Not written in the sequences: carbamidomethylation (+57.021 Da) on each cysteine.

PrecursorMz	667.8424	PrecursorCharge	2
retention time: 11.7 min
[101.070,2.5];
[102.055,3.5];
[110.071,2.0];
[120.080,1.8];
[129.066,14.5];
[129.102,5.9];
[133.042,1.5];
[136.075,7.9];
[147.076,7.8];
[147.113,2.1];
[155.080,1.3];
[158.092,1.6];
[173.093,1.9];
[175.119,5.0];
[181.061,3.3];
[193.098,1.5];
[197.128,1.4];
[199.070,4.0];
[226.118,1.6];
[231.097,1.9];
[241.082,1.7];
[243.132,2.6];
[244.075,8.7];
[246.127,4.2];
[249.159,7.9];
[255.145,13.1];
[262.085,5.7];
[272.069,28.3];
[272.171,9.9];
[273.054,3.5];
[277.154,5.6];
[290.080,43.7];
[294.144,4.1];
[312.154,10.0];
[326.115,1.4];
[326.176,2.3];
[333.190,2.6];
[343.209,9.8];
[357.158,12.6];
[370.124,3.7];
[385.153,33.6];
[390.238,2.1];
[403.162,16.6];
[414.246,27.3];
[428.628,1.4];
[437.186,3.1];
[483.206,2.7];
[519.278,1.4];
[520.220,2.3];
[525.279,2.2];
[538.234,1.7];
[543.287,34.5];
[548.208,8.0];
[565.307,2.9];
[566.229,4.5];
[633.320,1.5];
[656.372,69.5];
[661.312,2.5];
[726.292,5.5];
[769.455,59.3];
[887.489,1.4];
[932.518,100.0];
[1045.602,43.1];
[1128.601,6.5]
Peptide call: ECIYIIEAAPR [tentative] or ECIYILEAAPR [tentative]
These differ only by I and L, which have the same mass.
Peaks accounted for for the first candidate: 175.12 (y1) | 272.17 (y2) | 343.21 (y3) | 414.25 (y4) | 543.29 (y5) | 656.37 (y6) | 769.46 (y7) | 932.52 (y8) | 1045.60 (y9) | 290.08 (b2) | 403.16 (b3) | 566.23 (b4) | 158.09 (y1-NH3) | 255.15 (y2-NH3) | 525.28 (y5-H2O) | 272.07 (b2-H2O) | 385.15 (b3-H2O) | 102.06 (a1) | 262.09 (a2) | 538.23 (a4) | 243.13 (IE internal) | 249.16 (IY-CO internal) | 277.15 (IY internal) | 390.24 (IYI internal) | 437.19 (CIY internal) | 519.28 (YIIE internal) | 133.04 (imm C(cam)) | 136.08 (imm Y)

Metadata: Experimental condition: material: cells. Protease: trypsin. Spectra from Orbitrap Fusion Lumos.